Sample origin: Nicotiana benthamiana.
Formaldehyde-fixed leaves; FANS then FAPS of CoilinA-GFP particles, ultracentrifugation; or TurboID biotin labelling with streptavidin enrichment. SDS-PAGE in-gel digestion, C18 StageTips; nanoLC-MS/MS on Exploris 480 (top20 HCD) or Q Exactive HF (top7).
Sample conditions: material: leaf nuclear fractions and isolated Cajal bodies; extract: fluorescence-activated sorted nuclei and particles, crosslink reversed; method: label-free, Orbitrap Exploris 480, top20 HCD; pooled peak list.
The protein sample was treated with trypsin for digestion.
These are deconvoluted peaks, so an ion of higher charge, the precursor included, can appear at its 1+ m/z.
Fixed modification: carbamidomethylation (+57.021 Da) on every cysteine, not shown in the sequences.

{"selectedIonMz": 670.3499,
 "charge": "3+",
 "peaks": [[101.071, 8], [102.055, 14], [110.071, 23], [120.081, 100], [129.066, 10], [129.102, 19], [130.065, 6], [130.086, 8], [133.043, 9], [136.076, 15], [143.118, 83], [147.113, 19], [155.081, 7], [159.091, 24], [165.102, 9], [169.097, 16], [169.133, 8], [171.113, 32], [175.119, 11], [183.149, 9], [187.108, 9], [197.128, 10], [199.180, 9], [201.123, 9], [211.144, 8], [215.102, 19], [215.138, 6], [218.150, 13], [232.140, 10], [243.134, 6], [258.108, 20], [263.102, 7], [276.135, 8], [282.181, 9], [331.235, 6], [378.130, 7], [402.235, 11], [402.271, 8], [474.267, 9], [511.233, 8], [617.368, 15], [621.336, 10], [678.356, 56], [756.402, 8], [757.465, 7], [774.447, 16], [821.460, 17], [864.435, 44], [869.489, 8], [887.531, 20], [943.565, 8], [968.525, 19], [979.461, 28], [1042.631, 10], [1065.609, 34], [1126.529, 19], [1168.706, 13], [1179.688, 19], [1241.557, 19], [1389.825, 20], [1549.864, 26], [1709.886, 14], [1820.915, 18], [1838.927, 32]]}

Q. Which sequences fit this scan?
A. AVECCPLHVELWLALAK
Confidence: almost certain

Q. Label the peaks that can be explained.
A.
mz,ion
147.113,y1 +K
218.150,y2 +A
331.235,y3 +L
402.271,y4 +A
943.565,y8
1042.631,y9 +V
1179.688,y10 +H
1389.825,y12 +PL
1549.864,y13 +C
1709.886,y14 +C
1838.927,y15 +E
171.113,b2 +AV
129.102,y1-H2O
130.086,y1-NH3
201.123,y2-NH3
1820.915,y15-H2O
143.118,a2
102.055,immonium E
110.071,immonium H
133.043,immonium C(cam)
159.091,immonium W

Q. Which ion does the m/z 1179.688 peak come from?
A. mz=1179.688; ion=y10; description=the last 10 residues (HVELWLALAK), charge 1+